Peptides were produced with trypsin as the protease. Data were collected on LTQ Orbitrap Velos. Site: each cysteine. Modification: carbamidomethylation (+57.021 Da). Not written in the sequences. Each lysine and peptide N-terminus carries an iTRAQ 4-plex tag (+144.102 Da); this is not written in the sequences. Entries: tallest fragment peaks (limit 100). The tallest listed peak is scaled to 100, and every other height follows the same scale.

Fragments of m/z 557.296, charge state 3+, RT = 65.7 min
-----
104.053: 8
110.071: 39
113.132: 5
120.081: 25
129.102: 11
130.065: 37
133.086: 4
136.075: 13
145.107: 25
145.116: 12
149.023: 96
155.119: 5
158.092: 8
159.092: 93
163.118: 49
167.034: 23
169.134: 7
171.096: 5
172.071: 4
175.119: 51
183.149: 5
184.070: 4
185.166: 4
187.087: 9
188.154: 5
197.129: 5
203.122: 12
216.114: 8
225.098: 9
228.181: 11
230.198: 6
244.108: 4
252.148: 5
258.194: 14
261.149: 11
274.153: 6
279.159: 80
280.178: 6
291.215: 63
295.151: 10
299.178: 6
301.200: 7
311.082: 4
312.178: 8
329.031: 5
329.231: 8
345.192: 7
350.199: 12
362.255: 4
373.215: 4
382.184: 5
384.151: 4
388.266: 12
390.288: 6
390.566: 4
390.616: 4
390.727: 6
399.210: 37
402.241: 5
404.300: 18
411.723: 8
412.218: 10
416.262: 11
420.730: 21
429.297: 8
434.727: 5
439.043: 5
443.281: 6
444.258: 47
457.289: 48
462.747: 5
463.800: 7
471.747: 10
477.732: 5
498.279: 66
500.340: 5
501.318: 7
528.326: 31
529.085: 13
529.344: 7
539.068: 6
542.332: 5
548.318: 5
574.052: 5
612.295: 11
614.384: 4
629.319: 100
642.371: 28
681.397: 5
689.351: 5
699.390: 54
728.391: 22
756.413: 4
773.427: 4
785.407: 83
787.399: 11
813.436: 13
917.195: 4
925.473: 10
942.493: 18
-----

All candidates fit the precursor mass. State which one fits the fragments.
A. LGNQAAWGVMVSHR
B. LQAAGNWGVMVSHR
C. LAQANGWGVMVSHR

Answer: C
Compare the matched b and y ions: 10 for A, 12 for B and 14 for C.

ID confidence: near certain
Fragment matches: 175.119 -> y_1, 312.178 -> y_2, 399.210 -> y_3, 498.279 -> y_4, 629.319 -> y_5, 728.391 -> y_6, 785.407 -> y_7, 258.194 -> b_1, 329.231 -> b_2, 457.289 -> b_3, 528.326 -> b_4, 642.371 -> b_5, 699.390 -> b_6, 942.493 -> b_8, 158.092 -> y_1-NH3, 295.151 -> y_2-NH3, 382.184 -> y_3-NH3, 612.295 -> y_5-NH3, 477.732 -> y_8-NH3++, 925.473 -> b_8-NH3, 230.198 -> a_1, 429.297 -> a_3, 614.384 -> a_5, 172.071 -> int(NG), 216.114 -> int(GW-CO), 225.098 -> int(SH), 244.108 -> int(GW), 104.053 -> imm(M), 110.071 -> imm(H), 159.092 -> imm(W), 145.107 -> tag ion